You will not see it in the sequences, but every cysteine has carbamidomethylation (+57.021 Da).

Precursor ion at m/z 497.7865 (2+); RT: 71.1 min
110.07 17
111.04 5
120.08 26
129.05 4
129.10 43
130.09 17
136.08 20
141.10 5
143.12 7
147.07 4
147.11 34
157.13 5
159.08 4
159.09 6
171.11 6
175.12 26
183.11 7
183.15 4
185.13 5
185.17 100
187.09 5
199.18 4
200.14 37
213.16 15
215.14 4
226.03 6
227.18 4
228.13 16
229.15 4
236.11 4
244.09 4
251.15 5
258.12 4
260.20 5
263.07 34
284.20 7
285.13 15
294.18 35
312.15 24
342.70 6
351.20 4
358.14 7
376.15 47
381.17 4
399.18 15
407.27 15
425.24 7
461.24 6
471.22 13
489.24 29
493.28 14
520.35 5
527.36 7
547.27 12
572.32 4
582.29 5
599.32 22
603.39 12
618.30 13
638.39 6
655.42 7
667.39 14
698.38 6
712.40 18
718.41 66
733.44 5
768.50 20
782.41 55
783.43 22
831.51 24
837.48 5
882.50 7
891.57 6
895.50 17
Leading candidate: VIDM(ox)LLFK
Probability: 99%
Calculated monoisotopic mass: 993.5569 Da
Error: +1.6 ppm
Intensity explained: 47%
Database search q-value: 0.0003
Protein match: NADH dehydrogenase [ubiquinone] 1 alpha subcomplex subunit 6 (LOC101251020, A0A3Q7ED34)
Protein's organism: Solanum lycopersicum
Order not shown by the fragments: none
Peak assignments:
m/z 120.08: immonium F
m/z 129.10: y1-H2O+
m/z 130.09: y1-NH3+
m/z 147.11: y1+
m/z 185.17: a2+
m/z 213.16: b2+
m/z 294.18: y2+
m/z 376.15: int(IDM(ox))
m/z 407.27: y3+
m/z 489.24: int(IDM(ox)L)
m/z 520.35: y4+
m/z 667.39: y5+
m/z 718.41: y6-CH4SO+
m/z 782.41: y6+
m/z 895.50: y7+

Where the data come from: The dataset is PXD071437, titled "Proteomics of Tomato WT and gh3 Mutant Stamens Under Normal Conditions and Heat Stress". Origin (species): Solanum lycopersicum. Experimental condition: strain: Micro-Tom; material: stamens from 10 mm floral buds. Digestion: trypsin. Analysis was carried out on Q Exactive.